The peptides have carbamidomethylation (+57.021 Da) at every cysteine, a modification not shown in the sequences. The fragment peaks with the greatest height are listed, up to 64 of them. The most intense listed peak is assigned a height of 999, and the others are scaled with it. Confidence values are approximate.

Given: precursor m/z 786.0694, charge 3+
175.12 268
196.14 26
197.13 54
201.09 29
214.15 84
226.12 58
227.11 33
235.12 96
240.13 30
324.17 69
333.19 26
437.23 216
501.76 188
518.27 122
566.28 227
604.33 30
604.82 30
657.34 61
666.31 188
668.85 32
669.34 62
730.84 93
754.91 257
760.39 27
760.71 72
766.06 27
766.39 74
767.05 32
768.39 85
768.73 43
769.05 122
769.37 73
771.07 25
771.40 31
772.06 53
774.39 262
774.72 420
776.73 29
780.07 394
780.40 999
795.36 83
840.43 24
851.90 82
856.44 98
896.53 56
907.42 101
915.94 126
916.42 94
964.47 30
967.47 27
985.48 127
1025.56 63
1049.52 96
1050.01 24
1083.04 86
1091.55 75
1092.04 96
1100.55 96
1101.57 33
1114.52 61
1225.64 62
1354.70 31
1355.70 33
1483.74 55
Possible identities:
- QLKRQLEEAEEEAQRANASR	99%
Molecular formula: C95H162N34O36; Calculated mass: 2355.1891 Da; Explained intensity: 65%; Cleavages seen: 11 of 19; Protein: Myosin-9 (MYH9, P35579); Taxon: Homo sapiens; Order taken from the database: Q1-R4, A9-E10, A13-R15, A16-N17, A18-S19
Peak labels:
y1+ 175.12
int. EA 201.09
a2+ 214.15
y3+ 333.19
y8++ 437.23
y9++ 501.76
y5+ 518.27
y10++ 566.28
b10-H2O++ 604.33
b10-NH3++ 604.82
y6-NH3+ 657.34
y12++ 666.31
b11-H2O++ 668.85
b11-NH3++ 669.34
y13++ 730.84
b13-NH3++ 769.37
prec-H2O+++ 780.07
prec-NH3+++ 780.40
y14++ 795.36
y15++ 851.90
y8-NH3+ 856.44
b7+ 896.53
y16-NH3++ 907.42
y16++ 915.94
y9-NH3+ 985.48
b8+ 1025.56
y18-NH3++ 1049.52
b19-NH3++ 1083.04
b19++ 1091.55
y10-NH3+ 1114.52
b10+ 1225.64
b11+ 1354.70
b11+ isotope 1355.70
b12+ 1483.74

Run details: Taxonomy: Homo sapiens. The sample: clinical group: rheumatoid arthritis; material: CD14+ monocytes; method: LC-MS/MS Q Exactive. Proteins were subjected to digestion with trypsin. For these spectra the fragmentation method was HCD.